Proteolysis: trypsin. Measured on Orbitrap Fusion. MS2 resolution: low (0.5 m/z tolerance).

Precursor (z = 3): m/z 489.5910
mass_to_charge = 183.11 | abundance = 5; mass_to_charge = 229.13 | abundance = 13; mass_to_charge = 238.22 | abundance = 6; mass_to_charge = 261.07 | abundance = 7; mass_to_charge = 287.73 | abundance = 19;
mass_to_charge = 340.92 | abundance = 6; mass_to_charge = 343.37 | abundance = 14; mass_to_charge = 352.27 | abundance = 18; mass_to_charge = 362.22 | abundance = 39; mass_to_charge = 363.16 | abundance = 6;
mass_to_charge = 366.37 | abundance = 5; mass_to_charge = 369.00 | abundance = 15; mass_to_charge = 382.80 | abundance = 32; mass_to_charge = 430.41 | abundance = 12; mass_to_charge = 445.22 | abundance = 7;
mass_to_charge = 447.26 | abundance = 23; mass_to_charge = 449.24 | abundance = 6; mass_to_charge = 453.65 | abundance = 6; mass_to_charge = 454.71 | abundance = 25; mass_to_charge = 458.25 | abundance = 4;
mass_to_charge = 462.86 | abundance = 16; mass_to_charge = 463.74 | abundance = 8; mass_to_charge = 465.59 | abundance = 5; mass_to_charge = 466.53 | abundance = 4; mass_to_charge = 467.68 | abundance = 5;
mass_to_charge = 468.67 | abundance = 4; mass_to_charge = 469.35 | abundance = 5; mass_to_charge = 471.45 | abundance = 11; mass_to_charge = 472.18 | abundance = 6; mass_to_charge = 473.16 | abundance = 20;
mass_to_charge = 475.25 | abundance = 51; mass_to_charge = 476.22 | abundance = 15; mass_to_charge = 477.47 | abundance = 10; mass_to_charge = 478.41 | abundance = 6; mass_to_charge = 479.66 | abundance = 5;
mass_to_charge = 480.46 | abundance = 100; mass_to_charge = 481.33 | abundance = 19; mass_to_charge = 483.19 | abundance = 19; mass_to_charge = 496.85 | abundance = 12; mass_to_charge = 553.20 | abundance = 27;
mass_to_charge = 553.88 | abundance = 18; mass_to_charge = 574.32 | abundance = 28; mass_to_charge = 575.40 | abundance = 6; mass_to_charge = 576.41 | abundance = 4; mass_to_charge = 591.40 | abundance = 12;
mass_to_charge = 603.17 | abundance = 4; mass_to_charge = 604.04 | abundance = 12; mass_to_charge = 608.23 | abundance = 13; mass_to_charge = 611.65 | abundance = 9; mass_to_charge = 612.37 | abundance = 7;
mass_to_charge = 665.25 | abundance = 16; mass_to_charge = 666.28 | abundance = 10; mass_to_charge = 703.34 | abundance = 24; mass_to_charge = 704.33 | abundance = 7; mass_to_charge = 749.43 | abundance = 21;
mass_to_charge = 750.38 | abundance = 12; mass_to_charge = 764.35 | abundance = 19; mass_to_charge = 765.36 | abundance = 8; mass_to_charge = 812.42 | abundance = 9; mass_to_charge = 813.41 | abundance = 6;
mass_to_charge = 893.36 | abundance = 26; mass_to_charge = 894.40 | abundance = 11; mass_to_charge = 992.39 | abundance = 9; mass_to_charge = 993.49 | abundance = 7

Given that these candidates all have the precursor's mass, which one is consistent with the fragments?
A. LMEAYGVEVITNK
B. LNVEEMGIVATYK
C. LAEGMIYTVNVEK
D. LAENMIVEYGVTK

A, i.e. LMEAYGVEVITNK. Tally of matched b and y ions: 16 for A, 0 for B, 1 for C and 1 for D.

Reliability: 99%
What each peak is: 261.07 y2 | 362.22 y3 | 475.25 y4 | 238.22 y4^2+ | 574.32 y5 | 287.73 y5^2+ | 703.34 y6 | 352.27 y6^2+ | 430.41 y8^2+ | 611.65 y11^2+ | 445.22 b4 | 608.23 b5 | 665.25 b6 | 764.35 b7 | 382.80 b7^2+ | 893.36 b8 | 447.26 b8^2+ | 992.39 b9 | 496.85 b9^2+ | 553.20 b10^2+ | 604.04 b11^2+ | 458.25 y4-NH3 | 363.16 y3 13C | 476.22 y4 13C | 575.40 y5 13C | 704.33 y6 13C | 765.36 b7 13C | 894.40 b8 13C | 993.49 b9 13C